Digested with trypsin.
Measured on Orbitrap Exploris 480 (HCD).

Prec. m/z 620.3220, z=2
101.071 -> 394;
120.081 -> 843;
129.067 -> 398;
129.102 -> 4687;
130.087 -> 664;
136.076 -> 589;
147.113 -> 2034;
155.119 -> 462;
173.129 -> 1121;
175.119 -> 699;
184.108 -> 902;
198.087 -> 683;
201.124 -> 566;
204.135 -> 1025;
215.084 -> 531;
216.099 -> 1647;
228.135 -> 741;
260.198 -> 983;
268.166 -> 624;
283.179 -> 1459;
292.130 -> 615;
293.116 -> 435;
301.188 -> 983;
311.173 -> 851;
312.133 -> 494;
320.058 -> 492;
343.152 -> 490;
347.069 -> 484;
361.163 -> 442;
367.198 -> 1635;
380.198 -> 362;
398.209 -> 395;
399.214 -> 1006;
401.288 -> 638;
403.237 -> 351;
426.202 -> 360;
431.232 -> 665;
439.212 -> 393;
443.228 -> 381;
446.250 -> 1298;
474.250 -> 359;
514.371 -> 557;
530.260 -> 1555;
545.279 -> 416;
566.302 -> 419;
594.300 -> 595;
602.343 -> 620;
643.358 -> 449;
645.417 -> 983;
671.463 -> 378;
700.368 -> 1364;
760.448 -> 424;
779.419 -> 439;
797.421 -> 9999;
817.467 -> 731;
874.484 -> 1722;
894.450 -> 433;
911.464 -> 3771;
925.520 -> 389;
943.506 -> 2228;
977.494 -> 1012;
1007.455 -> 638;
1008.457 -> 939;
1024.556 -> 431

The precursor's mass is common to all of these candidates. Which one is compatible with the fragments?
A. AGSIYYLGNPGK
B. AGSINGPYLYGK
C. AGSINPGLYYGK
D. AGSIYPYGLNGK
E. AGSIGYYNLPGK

Select C (AGSINPGLYYGK). The matched b and y ions number 7 for A, 10 for B, 12 for C, 6 for D and 7 for E.

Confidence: almost certain, 99%
Assigned peaks: 101.071 a2; 129.067 b2; 129.102 y1-H2O; 130.087 y1-NH3; 136.076 immonium Y; 147.113 y1; 173.129 int SI-CO; 198.087 b3-H2O; 201.124 int SI; 204.135 y2; 216.099 b3; 228.135 int IN; 268.166 int PGL; 311.173 b4-H2O; 367.198 y3; 399.214 y7^2; 426.202 b5-NH3; 431.232 int PGLY; 443.228 b5; 530.260 y4; 700.368 y6; 797.421 y7; 911.464 y8; 1024.556 y9